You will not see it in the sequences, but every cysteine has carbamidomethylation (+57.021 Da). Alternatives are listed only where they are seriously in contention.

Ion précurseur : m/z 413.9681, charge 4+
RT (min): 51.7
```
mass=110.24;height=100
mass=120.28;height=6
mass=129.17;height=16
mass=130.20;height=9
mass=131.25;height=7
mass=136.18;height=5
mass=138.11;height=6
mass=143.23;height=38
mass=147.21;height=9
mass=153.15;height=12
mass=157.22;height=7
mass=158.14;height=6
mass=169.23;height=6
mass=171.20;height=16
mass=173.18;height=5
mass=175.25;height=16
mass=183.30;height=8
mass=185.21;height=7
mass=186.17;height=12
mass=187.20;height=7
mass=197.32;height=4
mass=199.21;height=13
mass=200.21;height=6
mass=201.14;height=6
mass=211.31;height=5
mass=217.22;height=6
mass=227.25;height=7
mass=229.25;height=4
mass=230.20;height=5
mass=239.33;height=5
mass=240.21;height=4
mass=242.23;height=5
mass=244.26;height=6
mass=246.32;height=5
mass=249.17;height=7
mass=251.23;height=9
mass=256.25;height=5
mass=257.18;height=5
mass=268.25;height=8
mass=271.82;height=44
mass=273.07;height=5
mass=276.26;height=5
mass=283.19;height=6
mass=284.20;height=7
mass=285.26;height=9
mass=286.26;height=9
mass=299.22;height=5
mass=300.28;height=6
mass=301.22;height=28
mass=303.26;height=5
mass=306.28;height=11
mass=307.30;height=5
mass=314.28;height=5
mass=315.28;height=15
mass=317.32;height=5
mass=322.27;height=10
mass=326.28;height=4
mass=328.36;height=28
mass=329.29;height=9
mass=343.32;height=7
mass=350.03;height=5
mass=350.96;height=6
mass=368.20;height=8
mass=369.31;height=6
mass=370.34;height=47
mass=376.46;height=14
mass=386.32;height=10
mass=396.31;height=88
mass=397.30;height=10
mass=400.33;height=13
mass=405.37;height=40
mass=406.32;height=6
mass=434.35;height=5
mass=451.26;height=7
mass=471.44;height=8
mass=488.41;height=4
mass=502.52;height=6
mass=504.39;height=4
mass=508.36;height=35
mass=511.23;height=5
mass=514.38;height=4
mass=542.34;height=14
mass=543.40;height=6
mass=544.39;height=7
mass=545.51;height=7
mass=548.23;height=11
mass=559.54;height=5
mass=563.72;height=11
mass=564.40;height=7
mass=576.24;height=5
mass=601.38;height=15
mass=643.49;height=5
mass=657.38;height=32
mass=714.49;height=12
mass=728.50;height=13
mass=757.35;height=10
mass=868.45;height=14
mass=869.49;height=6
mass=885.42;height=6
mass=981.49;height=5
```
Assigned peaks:
immonium H 110.24
y1 175.25
b2 242.23
y4++ 271.82
y2 306.28
y5++ 328.36
a3 343.32
y3 405.37
y3 isotope 406.32
y11+++ 471.44
y4 542.34
y4 isotope 543.40
Match: LQENRLEDLHVMR
Confidence: almost certain
Mods: none
Calculated mass: 1651.8464 Da
Error: -1.9 ppm
Bonds covered: 6 of 12
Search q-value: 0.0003
Protein: Uncharacterized protein (SPN3US_0179, G5DES2)
Protein positions: 8-20
Precursor neutral mass: 1651.843 Da

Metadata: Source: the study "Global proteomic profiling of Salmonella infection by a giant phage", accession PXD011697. The sample was obtained from Salmonella phage SPN3US. Sample details: material: cells; medium: M9CA medium with glucose. Proteins were proteolysed with trypsin. Instrument of acquisition: Orbitrap Fusion Lumos. Fragment masses are of low resolution, good to about 0.5 m/z.